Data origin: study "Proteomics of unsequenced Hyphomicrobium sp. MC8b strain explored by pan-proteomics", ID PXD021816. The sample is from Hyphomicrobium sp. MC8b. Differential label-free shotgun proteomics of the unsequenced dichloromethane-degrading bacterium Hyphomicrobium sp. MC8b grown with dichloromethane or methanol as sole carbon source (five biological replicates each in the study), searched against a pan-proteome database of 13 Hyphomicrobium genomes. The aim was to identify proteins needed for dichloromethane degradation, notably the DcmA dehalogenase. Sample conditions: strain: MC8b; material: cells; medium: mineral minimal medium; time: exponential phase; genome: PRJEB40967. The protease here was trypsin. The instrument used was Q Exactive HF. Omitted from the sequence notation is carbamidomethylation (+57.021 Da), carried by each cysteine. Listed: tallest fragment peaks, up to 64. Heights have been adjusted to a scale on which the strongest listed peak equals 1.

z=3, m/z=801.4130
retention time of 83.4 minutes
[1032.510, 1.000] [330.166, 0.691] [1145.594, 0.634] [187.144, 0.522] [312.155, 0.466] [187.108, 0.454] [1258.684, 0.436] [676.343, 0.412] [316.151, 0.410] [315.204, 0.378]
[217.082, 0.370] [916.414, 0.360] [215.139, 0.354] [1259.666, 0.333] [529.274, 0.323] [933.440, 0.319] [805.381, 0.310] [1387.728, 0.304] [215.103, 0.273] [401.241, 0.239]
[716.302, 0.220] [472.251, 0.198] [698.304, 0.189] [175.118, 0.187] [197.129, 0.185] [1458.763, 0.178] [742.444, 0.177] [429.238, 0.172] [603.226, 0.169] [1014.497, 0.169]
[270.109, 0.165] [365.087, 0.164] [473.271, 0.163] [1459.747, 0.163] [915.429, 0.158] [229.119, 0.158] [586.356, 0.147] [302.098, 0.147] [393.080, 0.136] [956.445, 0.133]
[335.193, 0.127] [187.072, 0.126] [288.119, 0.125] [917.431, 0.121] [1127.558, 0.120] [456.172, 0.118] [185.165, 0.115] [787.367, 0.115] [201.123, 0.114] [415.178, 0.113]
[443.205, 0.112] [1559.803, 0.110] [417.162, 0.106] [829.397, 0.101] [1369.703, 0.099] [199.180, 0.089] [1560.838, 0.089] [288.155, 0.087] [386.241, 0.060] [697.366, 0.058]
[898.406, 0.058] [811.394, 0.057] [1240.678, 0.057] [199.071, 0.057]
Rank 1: ITDVLDADTAELIVQEFGHTSK, 90%
PTMs: none | Backbone bonds with an ion: 15 of 21 | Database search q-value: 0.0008 | Residues the ladder does not order: I1-T2, L5-D8, T20-K22
Identified fragments: 187.072 -> internal DA, 187.108 -> internal DV-28, 187.144 -> a(2), 197.129 -> b(2)-18, 199.071 -> internal TD-18, 201.123 -> internal LD-28, 215.103 -> internal DV, 215.139 -> b(2), 217.082 -> internal TD, 229.119 -> internal LD, 270.109 -> internal ADT-18, 288.119 -> internal ADT, 302.098 -> internal DAD, 312.155 -> b(3)-18, 316.151 -> internal TDV, 330.166 -> b(3), 335.193 -> y(3), 401.241 -> a(4), 417.162 -> internal DTAE, 429.238 -> b(4), 443.205 -> internal FGHT, 472.251 -> y(4), 529.274 -> y(5), 676.343 -> y(6), 787.367 -> y(7)-18, 805.381 -> y(7), 829.397 -> y(15)-17(2+), 915.429 -> y(8)-18, 916.414 -> y(8)-17, 933.440 -> y(8), 1014.497 -> y(9)-18, 1032.510 -> y(9), 1145.594 -> y(10), 1240.678 -> y(11)-18, 1258.684 -> y(11), 1369.703 -> y(12)-18, 1387.728 -> y(12), 1458.763 -> y(13), 1559.803 -> y(14)